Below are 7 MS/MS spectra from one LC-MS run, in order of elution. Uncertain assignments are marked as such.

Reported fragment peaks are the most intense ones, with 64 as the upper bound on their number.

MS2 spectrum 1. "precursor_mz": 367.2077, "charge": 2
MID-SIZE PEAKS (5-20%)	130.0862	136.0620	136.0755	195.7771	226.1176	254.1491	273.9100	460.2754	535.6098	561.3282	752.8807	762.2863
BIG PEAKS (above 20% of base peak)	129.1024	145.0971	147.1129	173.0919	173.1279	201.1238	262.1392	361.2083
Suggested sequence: TATVVDK (probable, 95%)
Calculated monoisotopic mass: 732.4018 Da
Mass error: -1.3 ppm
Backbone bonds with an ion: 5 of 6
Protein: Allergen Asp f 7 (AFUA_4G06670, O42799)
Labelled peaks: 129.1024 = y1-H2O; 130.0862 = y1-NH3; 145.0971 = a2; 147.1129 = y1; 173.0919 = b2; 173.1279 = int(TV-CO); 201.1238 = int(TV); 262.1392 = y2; 361.2083 = y3; 460.2754 = y4; 561.3282 = y5

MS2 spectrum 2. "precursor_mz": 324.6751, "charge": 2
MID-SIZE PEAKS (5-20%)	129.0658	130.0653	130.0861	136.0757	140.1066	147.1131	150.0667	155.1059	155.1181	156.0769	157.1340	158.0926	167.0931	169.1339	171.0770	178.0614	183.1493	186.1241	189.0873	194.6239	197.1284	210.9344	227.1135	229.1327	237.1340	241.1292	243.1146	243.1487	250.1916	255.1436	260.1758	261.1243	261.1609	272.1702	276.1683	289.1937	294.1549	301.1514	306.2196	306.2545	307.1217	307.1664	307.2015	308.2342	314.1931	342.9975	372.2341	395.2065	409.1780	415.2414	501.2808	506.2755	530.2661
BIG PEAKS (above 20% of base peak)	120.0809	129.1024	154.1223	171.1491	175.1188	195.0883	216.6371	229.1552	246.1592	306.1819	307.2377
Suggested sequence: no confident match

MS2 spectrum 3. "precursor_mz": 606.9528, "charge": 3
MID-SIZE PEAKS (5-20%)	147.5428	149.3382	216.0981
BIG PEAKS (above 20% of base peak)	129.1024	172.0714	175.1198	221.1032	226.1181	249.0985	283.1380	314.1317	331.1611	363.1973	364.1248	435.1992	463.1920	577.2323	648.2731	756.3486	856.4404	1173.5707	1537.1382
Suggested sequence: no confident match

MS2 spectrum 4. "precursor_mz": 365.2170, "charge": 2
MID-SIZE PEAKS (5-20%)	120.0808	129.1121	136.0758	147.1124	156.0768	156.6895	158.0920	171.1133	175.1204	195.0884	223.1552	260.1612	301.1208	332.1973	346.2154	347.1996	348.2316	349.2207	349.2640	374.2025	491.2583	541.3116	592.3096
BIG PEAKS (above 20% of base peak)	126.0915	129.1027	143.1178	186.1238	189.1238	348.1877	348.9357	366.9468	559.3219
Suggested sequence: no confident match

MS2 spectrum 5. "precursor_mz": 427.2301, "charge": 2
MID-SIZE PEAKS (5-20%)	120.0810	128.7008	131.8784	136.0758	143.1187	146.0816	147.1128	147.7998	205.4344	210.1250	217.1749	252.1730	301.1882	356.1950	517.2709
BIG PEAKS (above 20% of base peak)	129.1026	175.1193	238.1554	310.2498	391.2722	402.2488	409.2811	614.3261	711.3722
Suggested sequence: not identified

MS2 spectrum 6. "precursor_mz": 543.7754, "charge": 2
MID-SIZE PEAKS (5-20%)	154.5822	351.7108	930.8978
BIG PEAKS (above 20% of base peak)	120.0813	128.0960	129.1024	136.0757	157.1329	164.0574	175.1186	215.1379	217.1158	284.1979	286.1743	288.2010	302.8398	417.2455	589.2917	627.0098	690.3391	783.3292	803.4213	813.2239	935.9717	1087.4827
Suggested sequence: (-17.03)-QTAITGDELR (probable, 95%)
Calculated monoisotopic mass: 1085.5353 Da
Mass error: +0.9 ppm
Backbone bonds with an ion: 6 of 9
Protein: Probable cutinase 1 (AFUA_2G09380, Q4X1N0)
Labelled peaks: 175.1186 = y1; 286.1743 = int(TAI); 288.2010 = y2; 417.2455 = y3; 589.2917 = y5; 690.3391 = y6; 803.4213 = y7

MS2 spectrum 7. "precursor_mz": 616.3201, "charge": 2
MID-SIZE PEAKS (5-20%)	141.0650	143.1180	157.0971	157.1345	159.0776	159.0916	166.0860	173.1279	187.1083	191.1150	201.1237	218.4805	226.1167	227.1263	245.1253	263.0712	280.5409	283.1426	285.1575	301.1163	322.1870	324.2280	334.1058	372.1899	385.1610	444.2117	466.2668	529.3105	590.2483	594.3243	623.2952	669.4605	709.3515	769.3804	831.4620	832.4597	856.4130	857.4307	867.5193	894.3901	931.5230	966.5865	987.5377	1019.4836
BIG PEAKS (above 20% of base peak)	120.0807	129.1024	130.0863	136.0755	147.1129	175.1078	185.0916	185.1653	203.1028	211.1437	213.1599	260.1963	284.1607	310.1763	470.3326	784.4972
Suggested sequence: IVYFDQGVYK (confident, 98%)
Calculated monoisotopic mass: 1230.6285 Da
Mass error: -2.3 ppm
Backbone bonds with an ion: 7 of 9
Labelled peaks: 120.0807 = immonium F; 129.1024 = y1-H2O; 130.0863 = y1-NH3; 136.0755 = immonium Y; 147.1129 = y1; 185.1653 = a2; 213.1599 = b2; 285.1575 = int(QGV); 301.1163 = int(DQG); 310.1763 = y2; 466.2668 = y4; 594.3243 = y5; 709.3515 = y6; 856.4130 = y7; 1019.4836 = y8

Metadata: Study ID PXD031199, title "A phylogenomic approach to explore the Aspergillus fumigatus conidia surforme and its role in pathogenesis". Sample details: material: conidial surface peptides (trypsin shaving); medium: potato dextrose agar. Proteins were digested with trypsin. Acquired on Q Exactive HF.